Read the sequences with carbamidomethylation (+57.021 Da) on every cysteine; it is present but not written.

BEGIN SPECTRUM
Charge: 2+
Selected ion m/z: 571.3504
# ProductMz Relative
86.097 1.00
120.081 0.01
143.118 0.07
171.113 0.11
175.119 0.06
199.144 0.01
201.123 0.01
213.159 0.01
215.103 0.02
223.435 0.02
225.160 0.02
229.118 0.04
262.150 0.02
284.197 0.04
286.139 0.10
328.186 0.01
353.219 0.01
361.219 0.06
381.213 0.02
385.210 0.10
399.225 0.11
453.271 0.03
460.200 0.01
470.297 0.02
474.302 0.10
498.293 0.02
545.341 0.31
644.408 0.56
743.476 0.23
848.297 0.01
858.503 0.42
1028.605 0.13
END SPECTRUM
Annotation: y_1 = 175.119; y_2 = 262.150; y_3 = 361.219; y_4 = 474.302; y_5 = 545.341; y_6 = 644.408; y_7 = 743.476; y_8 = 858.503; y_10 = 1028.605; b_2 = 171.113; b_3 = 284.197; b_4 = 399.225; b_5 = 498.293; b_4-H2O = 381.213; a_2 = 143.118; a_5 = 470.297; internal VV = 199.144; internal ID-CO = 201.123; internal LV = 213.159; internal DV = 215.103; internal ID = 229.118; internal GID = 286.139; internal IDV = 328.186; internal GIDV = 385.210; imm(L/I) = 86.097
Candidate: LGIDVVALVSR (near certain, 99%)
Mods: none
Mass error: -0.4 ppm
Cleavages seen: 10 of 10
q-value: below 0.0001
Species: Nitrososphaera viennensis
Stretches of unproven order: none

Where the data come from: The sample was prepared from Nitrososphaera viennensis EN76. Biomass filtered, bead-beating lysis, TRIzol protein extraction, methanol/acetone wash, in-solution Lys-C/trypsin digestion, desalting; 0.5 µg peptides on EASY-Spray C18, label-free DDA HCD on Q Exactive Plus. enzyme=trypsin. The mass spectrometer used for acquisition was Q Exactive Plus. Fragment m/z values are singly charged equivalents where a charge could be assigned, and as recorded otherwise.